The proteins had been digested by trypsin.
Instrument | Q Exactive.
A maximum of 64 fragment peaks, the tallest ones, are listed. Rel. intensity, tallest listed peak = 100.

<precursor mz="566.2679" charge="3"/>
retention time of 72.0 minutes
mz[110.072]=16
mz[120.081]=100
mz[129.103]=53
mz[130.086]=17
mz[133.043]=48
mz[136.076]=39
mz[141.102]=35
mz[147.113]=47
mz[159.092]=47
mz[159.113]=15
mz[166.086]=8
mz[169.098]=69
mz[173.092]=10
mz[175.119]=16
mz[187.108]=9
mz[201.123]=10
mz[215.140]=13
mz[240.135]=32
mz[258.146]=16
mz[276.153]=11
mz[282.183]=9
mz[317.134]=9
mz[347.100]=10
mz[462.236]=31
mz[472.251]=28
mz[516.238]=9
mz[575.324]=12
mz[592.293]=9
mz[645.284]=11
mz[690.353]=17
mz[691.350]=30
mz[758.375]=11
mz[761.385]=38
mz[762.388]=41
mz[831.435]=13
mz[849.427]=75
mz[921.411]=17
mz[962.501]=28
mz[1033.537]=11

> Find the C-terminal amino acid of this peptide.
Lysine [K].

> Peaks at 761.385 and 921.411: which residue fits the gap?
The peaks are 160.026 apart, matching cysteine (C) with carbamidomethylation with residue mass 160.031.

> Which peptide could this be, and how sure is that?
1. EKFEELC(cam)ADLWEK - 99%

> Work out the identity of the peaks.
m/z 120.081: imm(F)
m/z 129.103: y1-H2O
m/z 130.086: y1-NH3
m/z 133.043: imm(C(cam))
m/z 147.113: y1
m/z 159.092: imm(W)
m/z 240.135: b2-H2O
m/z 258.146: b2
m/z 276.153: y2
m/z 347.100: int(C(cam)AD)
m/z 462.236: y3
m/z 516.238: b4-H2O
m/z 575.324: y4
m/z 645.284: b5-H2O
m/z 690.353: y5
m/z 758.375: b6-H2O
m/z 761.385: y6
m/z 921.411: y7